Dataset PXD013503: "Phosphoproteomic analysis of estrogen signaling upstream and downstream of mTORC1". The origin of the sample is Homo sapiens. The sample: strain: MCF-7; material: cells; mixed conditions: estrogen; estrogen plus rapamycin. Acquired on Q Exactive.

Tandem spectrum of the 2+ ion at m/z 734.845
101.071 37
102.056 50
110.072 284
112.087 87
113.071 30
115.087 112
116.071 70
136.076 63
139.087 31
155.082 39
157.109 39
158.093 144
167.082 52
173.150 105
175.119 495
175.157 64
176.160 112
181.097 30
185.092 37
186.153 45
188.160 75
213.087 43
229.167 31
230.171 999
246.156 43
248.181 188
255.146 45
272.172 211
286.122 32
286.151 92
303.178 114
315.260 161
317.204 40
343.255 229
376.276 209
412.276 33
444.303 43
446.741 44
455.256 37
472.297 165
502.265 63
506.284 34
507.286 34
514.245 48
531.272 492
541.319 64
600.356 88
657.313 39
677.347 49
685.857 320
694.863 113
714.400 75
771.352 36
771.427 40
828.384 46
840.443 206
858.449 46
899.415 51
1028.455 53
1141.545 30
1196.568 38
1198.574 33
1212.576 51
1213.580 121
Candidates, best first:
  (+229.16)-LEQNGS(+79.97)PMGAR 99%
Modifications: a TMT 6/10/11-plex tag on the N-terminus and phosphorylation on S6
Monoisotopic mass: 1467.6744 Da
Cleavages seen: 9 of 10
Observed mass: 1467.675 Da
Order taken from the database: P7-M8
Fragment ions:
- immonium Q, 101.07
- immonium E, 102.06
- immonium R-NH3, 112.09
- y1-H2O, 157.11
- y1-NH3, 158.09
- y1, 175.12
- intact tag, 230.17
- y2, 246.16
- internal PMG, 286.12
- y3-NH3, 286.15
- y3, 303.18
- a1, 315.26
- b1, 343.26
- a2, 444.30
- b2, 472.30
- y5-NH3, 514.25
- y5, 531.27
- b3, 600.36
- y7-H3PO4, 657.31
- precursor-H3PO4++, 685.86
- b4, 714.40
- y8-H3PO4, 771.35
- b5, 771.43
- b6-H3PO4, 840.44
- y9-H3PO4, 899.42
- y10-H3PO4, 1028.46